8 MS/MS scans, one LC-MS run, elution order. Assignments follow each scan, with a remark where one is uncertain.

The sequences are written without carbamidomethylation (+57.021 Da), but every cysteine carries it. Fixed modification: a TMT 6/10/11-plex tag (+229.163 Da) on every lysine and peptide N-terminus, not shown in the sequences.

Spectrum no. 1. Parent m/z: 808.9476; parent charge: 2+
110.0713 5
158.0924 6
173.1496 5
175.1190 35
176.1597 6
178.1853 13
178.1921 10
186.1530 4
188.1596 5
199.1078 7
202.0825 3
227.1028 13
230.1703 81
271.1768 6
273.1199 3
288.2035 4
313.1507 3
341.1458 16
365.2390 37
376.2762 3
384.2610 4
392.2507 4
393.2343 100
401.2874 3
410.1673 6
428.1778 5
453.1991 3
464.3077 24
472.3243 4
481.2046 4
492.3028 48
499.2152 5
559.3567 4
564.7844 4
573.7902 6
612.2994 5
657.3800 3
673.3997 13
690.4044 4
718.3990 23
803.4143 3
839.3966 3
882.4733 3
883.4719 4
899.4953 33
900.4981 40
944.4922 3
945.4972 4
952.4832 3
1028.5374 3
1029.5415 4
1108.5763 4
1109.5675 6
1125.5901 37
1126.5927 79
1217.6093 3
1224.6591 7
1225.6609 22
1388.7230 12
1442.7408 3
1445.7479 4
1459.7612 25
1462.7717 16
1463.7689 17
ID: YVPEPENSALLR
Certainty: 0.99
Theoretical neutral mass: 1615.8773 Da
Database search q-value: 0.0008
Fragment ions:
* 158.0924 = y1-NH3
* 175.1190 = y1
* 199.1078 = PE-CO internal
* 202.0825 = NS internal
* 227.1028 = PE internal
* 230.1703 = cleaved tag
* 271.1768 = y2-NH3
* 273.1199 = NSA internal
* 288.2035 = y2
* 341.1458 = PEN internal
* 365.2390 = a1
* 384.2610 = y3-NH3
* 393.2343 = b1
* 401.2874 = y3
* 428.1778 = PENS internal
* 453.1991 = PEPE internal
* 464.3077 = a2
* 472.3243 = y4
* 492.3028 = b2
* 499.2152 = PENSA internal
* 559.3567 = y5
* 612.2994 = PENSAL internal
* 673.3997 = y6
* 690.4044 = a4
* 718.3990 = b4
* 882.4733 = y8-NH3
* 899.4953 = y8
* 944.4922 = b6
* 1028.5374 = y9
* 1125.5901 = y10
* 1224.6591 = y11

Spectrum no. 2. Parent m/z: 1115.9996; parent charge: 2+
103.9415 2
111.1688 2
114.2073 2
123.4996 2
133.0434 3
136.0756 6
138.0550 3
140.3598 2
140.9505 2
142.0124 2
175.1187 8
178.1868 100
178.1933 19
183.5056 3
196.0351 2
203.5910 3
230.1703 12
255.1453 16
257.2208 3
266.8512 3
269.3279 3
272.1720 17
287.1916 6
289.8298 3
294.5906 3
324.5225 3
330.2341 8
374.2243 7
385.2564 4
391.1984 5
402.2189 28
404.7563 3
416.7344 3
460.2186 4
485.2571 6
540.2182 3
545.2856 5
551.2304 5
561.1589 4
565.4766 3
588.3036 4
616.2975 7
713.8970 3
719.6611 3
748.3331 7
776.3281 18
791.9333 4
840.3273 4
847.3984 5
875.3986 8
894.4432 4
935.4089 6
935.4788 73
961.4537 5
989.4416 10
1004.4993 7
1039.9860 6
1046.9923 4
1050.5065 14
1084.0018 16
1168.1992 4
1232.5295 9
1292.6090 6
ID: GDM[Oxidation]MCVNQN[Deamidated]GGYLCIPR
Certainty: 0.90
Theoretical neutral mass: 2229.9842 Da
Fragment ions:
* 133.0434 = C(cam) immonium
* 136.0756 = Y immonium
* 175.1187 = y1
* 230.1703 = cleaved tag
* 255.1453 = y2-NH3
* 272.1720 = y2
* 287.1916 = b1
* 374.2243 = a2
* 385.2564 = y3
* 391.1984 = GGYL internal
* 402.2189 = b2
* 485.2571 = b3-CH4SO
* 545.2856 = y4
* 616.2975 = b4-CH4SO
* 776.3281 = b5-CH4SO
* 840.3273 = b5
* 875.3986 = b6-CH4SO
* 935.4788 = y8
* 989.4416 = b7-CH4SO
* 1050.5065 = y9
* 1084.0018 = prec-CH4SO^2
* 1232.5295 = b9-CH4SO
* 1292.6090 = y11

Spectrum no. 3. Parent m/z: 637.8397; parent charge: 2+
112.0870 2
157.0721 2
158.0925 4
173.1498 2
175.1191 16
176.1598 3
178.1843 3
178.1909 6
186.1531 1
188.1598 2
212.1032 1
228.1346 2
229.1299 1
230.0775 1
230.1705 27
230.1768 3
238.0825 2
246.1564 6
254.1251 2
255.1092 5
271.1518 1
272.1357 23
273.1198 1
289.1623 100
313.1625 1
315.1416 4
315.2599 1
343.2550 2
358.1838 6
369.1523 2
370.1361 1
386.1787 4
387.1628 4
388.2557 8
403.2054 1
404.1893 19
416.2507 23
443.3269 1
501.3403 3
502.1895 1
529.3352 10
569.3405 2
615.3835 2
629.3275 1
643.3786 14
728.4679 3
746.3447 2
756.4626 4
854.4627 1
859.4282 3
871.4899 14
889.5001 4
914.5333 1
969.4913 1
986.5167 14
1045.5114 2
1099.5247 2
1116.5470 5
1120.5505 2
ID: WINLDN[Deamidated]NR
Certainty: 0.99
Theoretical neutral mass: 1273.6618 Da
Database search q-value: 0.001
Fragment ions:
* 112.0870 = R-NH3 immonium
* 158.0925 = y1-NH3
* 175.1191 = y1
* 228.1346 = IN internal
* 230.0775 = N[Deamidated]N internal
* 230.1705 = cleaved tag
* 271.1518 = y2-H2O
* 272.1357 = y2-NH3
* 289.1623 = y2
* 386.1787 = y3-H2O
* 387.1628 = y3-NH3
* 388.2557 = a1
* 404.1893 = y3
* 416.2507 = b1
* 501.3403 = a2
* 502.1895 = y4-NH3
* 529.3352 = b2
* 615.3835 = a3
* 629.3275 = prec-NH3^2
* 643.3786 = b3
* 728.4679 = a4
* 746.3447 = y6
* 756.4626 = b4
* 854.4627 = b5-NH3
* 859.4282 = y7
* 871.4899 = b5
* 969.4913 = b6-NH3
* 986.5167 = b6

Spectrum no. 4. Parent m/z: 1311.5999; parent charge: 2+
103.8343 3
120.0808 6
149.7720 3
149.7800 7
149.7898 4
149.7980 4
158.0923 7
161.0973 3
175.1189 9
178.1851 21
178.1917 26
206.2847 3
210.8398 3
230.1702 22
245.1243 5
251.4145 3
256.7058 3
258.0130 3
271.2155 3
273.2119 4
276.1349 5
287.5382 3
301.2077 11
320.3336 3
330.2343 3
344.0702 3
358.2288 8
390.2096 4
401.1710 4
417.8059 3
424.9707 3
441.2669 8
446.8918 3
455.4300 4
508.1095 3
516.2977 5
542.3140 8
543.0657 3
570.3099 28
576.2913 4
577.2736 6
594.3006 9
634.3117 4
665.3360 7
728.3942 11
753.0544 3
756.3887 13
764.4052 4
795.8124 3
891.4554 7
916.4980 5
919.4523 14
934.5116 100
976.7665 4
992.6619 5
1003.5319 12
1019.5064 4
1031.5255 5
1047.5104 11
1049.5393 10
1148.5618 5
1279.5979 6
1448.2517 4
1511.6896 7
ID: AGM[Oxidation]EWYQTCSNN[Deamidated]GLVAGFQSR
Certainty: 0.80
Fragment ions:
* 120.0808 = F immonium
* 158.0923 = y1-NH3
* 175.1189 = y1
* 230.1702 = cleaved tag
* 245.1243 = y2-NH3
* 273.2119 = a1
* 276.1349 = FQ internal
* 301.2077 = b1
* 330.2343 = a2
* 358.2288 = b2
* 390.2096 = y3
* 441.2669 = b3-CH4SO
* 570.3099 = b4-CH4SO
* 576.2913 = y5-H2O
* 577.2736 = y5-NH3
* 594.3006 = y5
* 634.3117 = b4
* 665.3360 = y6
* 756.3887 = b5-CH4SO
* 764.4052 = y7
* 916.4980 = y9-H2O
* 919.4523 = b6-CH4SO
* 934.5116 = y9
* 1031.5255 = y10-H2O
* 1047.5104 = b7-CH4SO
* 1049.5393 = y10
* 1148.5618 = b8-CH4SO
* 1279.5979 = prec-CH4SO^2
* 1511.6896 = y14

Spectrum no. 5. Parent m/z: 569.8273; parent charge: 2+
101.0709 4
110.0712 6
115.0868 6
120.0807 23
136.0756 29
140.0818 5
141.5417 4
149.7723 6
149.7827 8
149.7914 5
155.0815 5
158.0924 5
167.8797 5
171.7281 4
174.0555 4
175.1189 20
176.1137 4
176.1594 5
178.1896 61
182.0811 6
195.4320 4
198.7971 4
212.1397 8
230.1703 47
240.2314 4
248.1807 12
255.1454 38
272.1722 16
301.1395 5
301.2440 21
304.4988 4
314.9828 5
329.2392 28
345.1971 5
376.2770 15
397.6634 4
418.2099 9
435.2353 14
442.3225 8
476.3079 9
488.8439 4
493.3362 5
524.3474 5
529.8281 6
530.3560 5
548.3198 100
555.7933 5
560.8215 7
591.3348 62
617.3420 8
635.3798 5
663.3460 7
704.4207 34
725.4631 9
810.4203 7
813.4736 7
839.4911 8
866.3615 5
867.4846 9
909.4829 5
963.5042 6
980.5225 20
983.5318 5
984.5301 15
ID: VFN[Deamidated]LYPR
Certainty: 0.99
Theoretical neutral mass: 1137.6385 Da
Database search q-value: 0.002
Fragment ions:
* 120.0807 = F immonium
* 136.0756 = Y immonium
* 158.0924 = y1-NH3
* 175.1189 = y1
* 230.1703 = cleaved tag
* 255.1454 = y2-NH3
* 272.1722 = y2
* 301.2440 = a1
* 329.2392 = b1
* 418.2099 = y3-NH3
* 435.2353 = y3
* 476.3079 = b2
* 548.3198 = y4
* 560.8215 = prec-H2O^2
* 591.3348 = b3
* 663.3460 = y5
* 704.4207 = b4
* 810.4203 = y6
* 839.4911 = a5
* 867.4846 = b5

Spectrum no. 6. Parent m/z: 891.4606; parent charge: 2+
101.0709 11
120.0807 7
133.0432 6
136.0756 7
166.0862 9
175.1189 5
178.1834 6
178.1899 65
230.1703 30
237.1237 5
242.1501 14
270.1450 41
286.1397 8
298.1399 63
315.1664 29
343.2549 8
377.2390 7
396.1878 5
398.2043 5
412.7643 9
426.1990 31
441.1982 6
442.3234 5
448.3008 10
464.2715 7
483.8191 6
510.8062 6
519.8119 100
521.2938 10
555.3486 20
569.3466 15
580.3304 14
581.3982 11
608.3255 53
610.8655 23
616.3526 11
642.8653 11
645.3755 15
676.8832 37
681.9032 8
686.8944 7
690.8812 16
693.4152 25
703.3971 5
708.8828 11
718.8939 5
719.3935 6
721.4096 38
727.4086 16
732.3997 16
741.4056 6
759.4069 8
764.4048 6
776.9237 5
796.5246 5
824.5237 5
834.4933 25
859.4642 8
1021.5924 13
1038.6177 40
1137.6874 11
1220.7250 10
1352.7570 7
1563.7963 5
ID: LVRPEVDVM[Oxidation]CTAF
Certainty: 0.99
Theoretical neutral mass: 1780.9055 Da
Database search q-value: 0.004
Fragment ions:
* 120.0807 = F immonium
* 133.0432 = C(cam) immonium
* 166.0862 = y1
* 230.1703 = cleaved tag
* 237.1237 = y2
* 343.2549 = b1
* 441.1982 = PEVD internal
* 442.3234 = b2
* 510.8062 = b7-H2O^2
* 519.8119 = b7^2
* 569.3466 = b8^2
* 581.3982 = b3-NH3
* 642.8653 = b9^2
* 764.4048 = b11-H2O^2
* 796.5246 = a5
* 824.5237 = b5
* 859.4642 = prec-CH4SO^2
* 1021.5924 = b7-NH3
* 1038.6177 = b7
* 1137.6874 = b8
* 1220.7250 = b9-CH4SO

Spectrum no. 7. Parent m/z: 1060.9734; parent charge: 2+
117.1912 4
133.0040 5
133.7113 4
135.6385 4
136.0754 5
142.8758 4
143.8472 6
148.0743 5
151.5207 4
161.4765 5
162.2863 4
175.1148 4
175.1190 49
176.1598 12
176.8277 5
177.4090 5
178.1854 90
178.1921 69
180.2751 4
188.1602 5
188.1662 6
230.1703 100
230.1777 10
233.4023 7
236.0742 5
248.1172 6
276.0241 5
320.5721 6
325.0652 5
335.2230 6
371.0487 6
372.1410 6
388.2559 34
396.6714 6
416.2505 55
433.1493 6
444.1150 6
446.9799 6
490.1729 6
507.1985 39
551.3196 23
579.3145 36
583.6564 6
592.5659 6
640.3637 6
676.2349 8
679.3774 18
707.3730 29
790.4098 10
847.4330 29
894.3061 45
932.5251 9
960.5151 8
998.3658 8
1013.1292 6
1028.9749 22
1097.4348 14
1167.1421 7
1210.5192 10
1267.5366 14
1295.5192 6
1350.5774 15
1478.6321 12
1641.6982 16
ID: WYQM[Oxidation]GIVSW[Dioxidation]GEGCDR
Certainty: 0.85
Theoretical neutral mass: 2119.9295 Da
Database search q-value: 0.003
Fragment ions:
* 136.0754 = Y immonium
* 175.1190 = y1
* 230.1703 = cleaved tag
* 388.2559 = a1
* 416.2505 = b1
* 433.1493 = y3-NH3
* 490.1729 = y4-NH3
* 507.1985 = y4
* 551.3196 = a2
* 579.3145 = b2
* 676.2349 = y6-NH3
* 679.3774 = a3
* 707.3730 = b3
* 790.4098 = b4-CH4SO
* 847.4330 = b5-CH4SO
* 894.3061 = y7-NH3
* 960.5151 = b6-CH4SO
* 998.3658 = y8
* 1028.9749 = prec-CH4SO^2
* 1097.4348 = y9
* 1210.5192 = y10
* 1267.5366 = y11
* 1350.5774 = y12-CH4SO
* 1478.6321 = y13-CH4SO
* 1641.6982 = y14-CH4SO

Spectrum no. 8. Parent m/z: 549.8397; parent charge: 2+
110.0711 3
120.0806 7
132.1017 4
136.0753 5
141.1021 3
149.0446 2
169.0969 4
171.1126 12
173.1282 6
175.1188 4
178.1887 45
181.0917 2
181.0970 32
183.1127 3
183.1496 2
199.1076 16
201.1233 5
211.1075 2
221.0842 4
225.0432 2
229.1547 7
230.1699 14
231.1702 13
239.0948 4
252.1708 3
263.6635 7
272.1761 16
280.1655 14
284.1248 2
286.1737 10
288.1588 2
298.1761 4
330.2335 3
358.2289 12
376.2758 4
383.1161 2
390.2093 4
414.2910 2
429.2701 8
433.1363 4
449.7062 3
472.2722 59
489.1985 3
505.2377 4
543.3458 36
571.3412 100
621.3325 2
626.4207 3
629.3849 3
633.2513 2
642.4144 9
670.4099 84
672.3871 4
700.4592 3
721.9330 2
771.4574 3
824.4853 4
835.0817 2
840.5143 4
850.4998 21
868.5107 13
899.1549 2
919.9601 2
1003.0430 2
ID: QNVVPTVL
Certainty: 0.98
Theoretical neutral mass: 1097.6647 Da
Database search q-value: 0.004
Fragment ions:
* 132.1017 = y1
* 171.1126 = PT-CO internal
* 173.1282 = TV-CO internal
* 181.0970 = PT-H2O internal
* 183.1127 = TV-H2O internal
* 199.1076 = PT internal
* 201.1233 = TV internal
* 230.1699 = cleaved tag
* 231.1702 = y2
* 280.1655 = VPT-H2O internal
* 298.1761 = VPT internal
* 330.2335 = a1
* 358.2289 = b1
* 429.2701 = y4
* 472.2722 = b2
* 543.3458 = a3
* 571.3412 = b3
* 642.4144 = a4
* 670.4099 = b4
* 840.5143 = a6
* 850.4998 = b6-H2O
* 868.5107 = b6

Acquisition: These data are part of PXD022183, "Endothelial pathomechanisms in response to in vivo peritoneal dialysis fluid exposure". Biological source: Homo sapiens. The study examines how exposure to conventional glucose-based peritoneal dialysis fluid changes the proteome of peritoneal vascular endothelium. Omental arterioles were micro-dissected from biopsies of children on peritoneal dialysis and of age-matched controls with normal renal function, then compared by TMT multiplexed proteomics; a parallel in vitro endothelial cell model tested dialysis fluid with and without alanyl-glutamine. The digest was prepared with trypsin. Peptides were fragmented with HCD and the spectra were recorded on Q Exactive.